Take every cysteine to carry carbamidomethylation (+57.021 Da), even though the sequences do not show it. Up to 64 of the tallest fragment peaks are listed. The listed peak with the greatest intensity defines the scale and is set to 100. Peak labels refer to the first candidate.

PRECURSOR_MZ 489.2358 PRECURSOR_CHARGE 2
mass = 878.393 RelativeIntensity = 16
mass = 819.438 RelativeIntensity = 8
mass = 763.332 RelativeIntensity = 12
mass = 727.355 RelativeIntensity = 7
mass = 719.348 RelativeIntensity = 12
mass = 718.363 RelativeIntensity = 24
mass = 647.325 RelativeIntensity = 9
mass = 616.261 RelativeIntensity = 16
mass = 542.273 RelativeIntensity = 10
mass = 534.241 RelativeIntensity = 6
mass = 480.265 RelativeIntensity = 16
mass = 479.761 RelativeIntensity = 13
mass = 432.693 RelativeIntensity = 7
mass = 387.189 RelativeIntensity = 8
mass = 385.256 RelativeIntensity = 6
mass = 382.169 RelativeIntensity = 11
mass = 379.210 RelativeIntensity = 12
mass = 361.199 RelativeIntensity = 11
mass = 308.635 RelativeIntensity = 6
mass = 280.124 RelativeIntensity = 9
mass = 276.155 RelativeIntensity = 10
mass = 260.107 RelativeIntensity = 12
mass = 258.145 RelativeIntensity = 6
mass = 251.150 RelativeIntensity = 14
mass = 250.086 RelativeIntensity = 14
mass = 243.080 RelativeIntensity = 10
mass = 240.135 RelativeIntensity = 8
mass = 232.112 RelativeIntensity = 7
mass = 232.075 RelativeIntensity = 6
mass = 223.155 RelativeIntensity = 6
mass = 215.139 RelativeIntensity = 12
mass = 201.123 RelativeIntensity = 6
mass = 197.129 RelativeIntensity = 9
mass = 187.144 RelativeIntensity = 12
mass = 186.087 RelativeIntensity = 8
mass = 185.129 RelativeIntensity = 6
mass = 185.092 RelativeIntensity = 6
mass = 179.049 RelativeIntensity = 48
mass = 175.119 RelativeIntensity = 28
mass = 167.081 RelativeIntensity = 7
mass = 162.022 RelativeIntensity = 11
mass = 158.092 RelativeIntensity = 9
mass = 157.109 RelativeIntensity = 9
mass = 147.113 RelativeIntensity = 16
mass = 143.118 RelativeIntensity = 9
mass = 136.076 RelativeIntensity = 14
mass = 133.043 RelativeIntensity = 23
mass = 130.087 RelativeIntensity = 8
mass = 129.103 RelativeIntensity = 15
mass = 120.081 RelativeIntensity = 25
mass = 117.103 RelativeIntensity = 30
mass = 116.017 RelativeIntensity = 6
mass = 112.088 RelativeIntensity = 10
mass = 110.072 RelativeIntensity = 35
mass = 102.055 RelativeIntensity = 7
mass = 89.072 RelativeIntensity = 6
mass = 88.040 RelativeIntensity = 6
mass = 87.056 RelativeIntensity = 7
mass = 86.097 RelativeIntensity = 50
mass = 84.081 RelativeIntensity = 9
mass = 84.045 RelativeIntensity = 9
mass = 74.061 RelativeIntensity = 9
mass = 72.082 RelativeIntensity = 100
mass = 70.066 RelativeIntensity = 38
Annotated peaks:
mz,ion
72.082,V immonium
86.097,L/I immonium
718.363,y6
133.043,C(cam) immonium
147.113,y1
878.393,y7
129.103,y1-H2O
260.107,b2
276.155,y2
84.081,K-NH3 immonium
84.045,E-H2O immonium
647.325,y5
387.189,y3-H2O
130.087,y1-NH3
102.055,E immonium
232.112,a2
258.145,y2-H2O
534.241,y4
Interpretation: VCALEEEK (confident, 99%)
Modifications: only the fixed ones
Elemental formula: C40H68N10O16S
Precursor mass error: +3.6 ppm
Intensity explained: 37%
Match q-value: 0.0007
Order not fixed by the main ion series: none

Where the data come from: The runs appear to be proteomic (1 µg total) injections of what may be sand samples, possibly extracted with acetic acid. They fall into two groups (e1 and e2) with three runs each. Digestion protease: trypsin. Fragmentation was carried out by HCD.